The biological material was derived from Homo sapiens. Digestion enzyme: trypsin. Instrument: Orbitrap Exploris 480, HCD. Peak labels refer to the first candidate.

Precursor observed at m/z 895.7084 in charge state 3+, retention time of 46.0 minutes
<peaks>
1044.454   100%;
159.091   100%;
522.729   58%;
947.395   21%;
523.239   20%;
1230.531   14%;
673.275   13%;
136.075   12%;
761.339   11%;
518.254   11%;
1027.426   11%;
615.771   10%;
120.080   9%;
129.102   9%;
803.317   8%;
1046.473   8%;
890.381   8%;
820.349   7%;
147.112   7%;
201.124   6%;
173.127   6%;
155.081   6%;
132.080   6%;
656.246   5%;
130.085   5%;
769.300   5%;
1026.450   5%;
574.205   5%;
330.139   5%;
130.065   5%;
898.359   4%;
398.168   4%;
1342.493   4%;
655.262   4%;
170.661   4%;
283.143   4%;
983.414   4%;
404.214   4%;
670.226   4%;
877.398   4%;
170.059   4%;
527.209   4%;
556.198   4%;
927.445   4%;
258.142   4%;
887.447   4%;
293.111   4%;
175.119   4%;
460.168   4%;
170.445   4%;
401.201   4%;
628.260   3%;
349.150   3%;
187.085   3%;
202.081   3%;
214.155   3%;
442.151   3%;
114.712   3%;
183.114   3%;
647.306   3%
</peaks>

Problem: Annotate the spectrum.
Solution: 147.112 = y(1); 404.214 = y(4); 518.254 = y(5); 761.339 = y(7); 890.381 = y(8); 947.395 = y(9); 1044.454 = y(10); 522.729 = y(10)++; 1230.531 = y(11); 615.771 = y(11)++; 202.081 = b(2); 330.139 = b(3); 574.205 = b(5); 673.275 = b(6); 820.349 = b(7); 983.414 = b(8); 1342.493 = b(11); 129.102 = y(1)-H2O; 130.085 = y(1)-NH3; 258.142 = y(2)-H2O; 1026.450 = y(10)-H2O; 1027.426 = y(10)-NH3; 442.151 = b(4)-NH3; 556.198 = b(5)-H2O; 655.262 = b(6)-H2O; 656.246 = b(6)-NH3; 803.317 = b(7)-NH3; 155.081 = internal PG; 293.111 = internal YE; 398.168 = internal PGEN; 460.168 = internal SQED; 527.209 = internal PGENE; 120.080 = Imm-F; 136.075 = Imm-Y; 159.091 = Imm-W

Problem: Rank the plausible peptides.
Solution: NSQEDVFYEDDIWPGENENGAEK
Conf.: 99%
Runners-up: -